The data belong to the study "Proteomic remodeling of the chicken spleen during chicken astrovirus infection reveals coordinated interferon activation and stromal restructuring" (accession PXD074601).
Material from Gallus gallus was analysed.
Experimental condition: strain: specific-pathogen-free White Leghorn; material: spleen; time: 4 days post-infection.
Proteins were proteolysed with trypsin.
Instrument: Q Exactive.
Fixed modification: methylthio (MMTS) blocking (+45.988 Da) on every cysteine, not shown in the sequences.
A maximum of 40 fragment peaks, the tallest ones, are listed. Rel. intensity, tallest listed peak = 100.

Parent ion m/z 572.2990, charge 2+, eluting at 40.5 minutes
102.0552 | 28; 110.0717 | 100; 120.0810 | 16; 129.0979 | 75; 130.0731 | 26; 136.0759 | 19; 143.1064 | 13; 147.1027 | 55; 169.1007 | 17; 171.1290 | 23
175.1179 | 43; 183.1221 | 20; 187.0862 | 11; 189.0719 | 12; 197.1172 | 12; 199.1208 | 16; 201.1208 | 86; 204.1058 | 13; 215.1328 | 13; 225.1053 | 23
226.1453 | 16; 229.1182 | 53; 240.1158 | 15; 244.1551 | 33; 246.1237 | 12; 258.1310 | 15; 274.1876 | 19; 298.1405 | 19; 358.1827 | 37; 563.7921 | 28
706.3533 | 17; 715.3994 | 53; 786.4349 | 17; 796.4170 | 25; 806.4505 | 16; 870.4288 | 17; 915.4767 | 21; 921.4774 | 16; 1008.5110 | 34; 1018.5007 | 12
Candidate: VEEAPAELSAK
Reliability: 90%
Other contenders: none
Modifications: none
Elemental formula: C49H82N12O19
Monoisotopic mass: 1142.5819 Da
Mass error: +1.3 ppm
Intensity explained: 28%
From protein: Parathymosin (PTMS, A0A8V0ZME5)
Precursor neutral mass: 1142.583 Da
Fragment annotation: 201.1208 (a2) | 715.3994 (y7) | 229.1182 (b2) | 563.7921 (prec-NH3++) | 102.0552 (imm(E)) | 915.4767 (y9) | 298.1405 (internal-EAP) | 786.4349 (y8)